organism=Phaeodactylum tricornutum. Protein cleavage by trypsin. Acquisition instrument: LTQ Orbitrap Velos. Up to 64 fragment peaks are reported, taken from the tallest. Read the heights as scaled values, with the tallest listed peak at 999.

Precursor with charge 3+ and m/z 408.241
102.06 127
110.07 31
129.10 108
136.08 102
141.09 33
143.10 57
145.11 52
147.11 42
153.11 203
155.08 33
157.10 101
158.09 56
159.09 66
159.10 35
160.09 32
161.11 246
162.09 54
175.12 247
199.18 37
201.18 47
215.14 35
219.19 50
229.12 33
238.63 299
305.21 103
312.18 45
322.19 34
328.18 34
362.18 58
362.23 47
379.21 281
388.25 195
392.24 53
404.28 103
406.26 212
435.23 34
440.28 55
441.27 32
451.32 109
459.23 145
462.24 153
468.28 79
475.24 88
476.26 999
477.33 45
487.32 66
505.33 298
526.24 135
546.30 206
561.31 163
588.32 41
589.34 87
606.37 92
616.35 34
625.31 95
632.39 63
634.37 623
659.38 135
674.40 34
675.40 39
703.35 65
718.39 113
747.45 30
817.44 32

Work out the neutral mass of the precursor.
Result 1221.701 Da; calc: (m/z − 1.00728) × 3.

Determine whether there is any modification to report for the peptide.
Yes. To be listed: an iTRAQ 8-plex tag on the N-terminus and deamidation on Q3.

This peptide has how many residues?
Residue count: 8.

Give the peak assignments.
y1 175.12
y2 322.19
y3 379.21
y4 476.26
y4^2 238.63
y5 589.34
y6 718.39
b1 406.26
b2 505.33
b3 634.37
b4 747.45
y1-17 158.09
y3-17 362.18
y4-17 459.23
b2-18 487.32
b3-18 616.35
a2 477.33
a3 606.37
int PG 155.08
int VQ(+0.98) 229.12

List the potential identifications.
(+304.21)-TVQ(+0.98)IPGFR
Posterior probability: 0.99